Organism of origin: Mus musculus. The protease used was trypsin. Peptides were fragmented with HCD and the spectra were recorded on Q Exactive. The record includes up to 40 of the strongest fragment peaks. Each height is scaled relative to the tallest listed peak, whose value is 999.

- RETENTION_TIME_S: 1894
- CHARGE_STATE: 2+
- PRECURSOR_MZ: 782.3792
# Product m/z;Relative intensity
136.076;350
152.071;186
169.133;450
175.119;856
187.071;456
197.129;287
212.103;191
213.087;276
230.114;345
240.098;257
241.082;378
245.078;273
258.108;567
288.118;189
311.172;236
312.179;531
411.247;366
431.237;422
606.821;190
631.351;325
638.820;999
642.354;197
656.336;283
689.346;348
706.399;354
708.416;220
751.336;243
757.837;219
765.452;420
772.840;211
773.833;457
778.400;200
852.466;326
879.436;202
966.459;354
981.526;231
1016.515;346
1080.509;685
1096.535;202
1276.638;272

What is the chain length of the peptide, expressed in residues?
A total of 15 residues.

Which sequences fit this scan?
GETPVNSTM[Oxidation]SIGQAR [near certain, 99%]

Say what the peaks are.
175.119 is y1+ | 187.071 is b2+ | 288.118 is b3+ | 311.172 is int PVN | 431.237 is y4+ | 606.821 is y12-CH4SO++ | 631.351 is y6+ | 638.820 is y12++ | 689.346 is y13++ | 778.400 is y7+ | 879.436 is y8+ | 966.459 is y9+ | 1016.515 is y10-CH4SO+ | 1080.509 is y10+ | 1276.638 is y12+

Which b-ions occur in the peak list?
b2 and b3.

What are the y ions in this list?
y1, y4, y6, y7, y8, y9, y10, y12 and y13.

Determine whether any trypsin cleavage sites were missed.
No missed cleavages.